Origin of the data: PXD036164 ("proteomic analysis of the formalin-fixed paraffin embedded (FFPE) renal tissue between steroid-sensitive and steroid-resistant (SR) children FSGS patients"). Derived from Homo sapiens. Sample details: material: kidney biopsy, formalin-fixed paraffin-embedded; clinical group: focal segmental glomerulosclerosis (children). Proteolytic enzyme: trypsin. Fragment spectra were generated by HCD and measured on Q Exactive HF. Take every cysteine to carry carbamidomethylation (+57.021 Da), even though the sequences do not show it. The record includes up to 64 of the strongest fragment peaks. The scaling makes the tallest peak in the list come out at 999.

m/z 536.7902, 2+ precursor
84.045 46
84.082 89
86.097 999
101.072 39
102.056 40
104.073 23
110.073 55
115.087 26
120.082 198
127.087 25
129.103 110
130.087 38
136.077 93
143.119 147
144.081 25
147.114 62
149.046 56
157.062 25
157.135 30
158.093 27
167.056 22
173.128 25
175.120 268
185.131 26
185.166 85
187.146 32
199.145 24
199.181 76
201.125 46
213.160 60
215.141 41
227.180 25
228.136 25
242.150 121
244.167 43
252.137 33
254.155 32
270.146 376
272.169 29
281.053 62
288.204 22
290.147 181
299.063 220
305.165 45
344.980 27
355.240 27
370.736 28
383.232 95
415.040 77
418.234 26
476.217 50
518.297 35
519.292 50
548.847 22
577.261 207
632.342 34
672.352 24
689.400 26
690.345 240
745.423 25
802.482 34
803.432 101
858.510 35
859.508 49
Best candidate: [+27.9949]-QLLLTADDR
Confidence: 90%
Other candidates: -
Modifications: formylation on the N-terminus
Formula: C45H77N13O17
Calculated monoisotopic mass: 1071.5560 Da
Explained intensity: 55%
Backbone bonds with an ion: 7 of 8
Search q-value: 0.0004
Protein: Fructose-bisphosphate aldolase A (ALDOA, P04075)
Residues: 61-69
Peak annotations: 175.120 -> y1, 290.147 -> y2, 476.217 -> y4, 577.261 -> y5, 690.345 -> y6, 803.432 -> y7, 157.062 -> b1, 270.146 -> b2, 383.232 -> b3, 158.093 -> y1-NH3, 252.137 -> b2-H2O, 242.150 -> a2, 355.240 -> a3, 187.146 -> internal LT-CO, 215.141 -> internal LT, 84.045 -> immonium Q-NH3, 86.097 -> immonium L/I, 101.072 -> immonium Q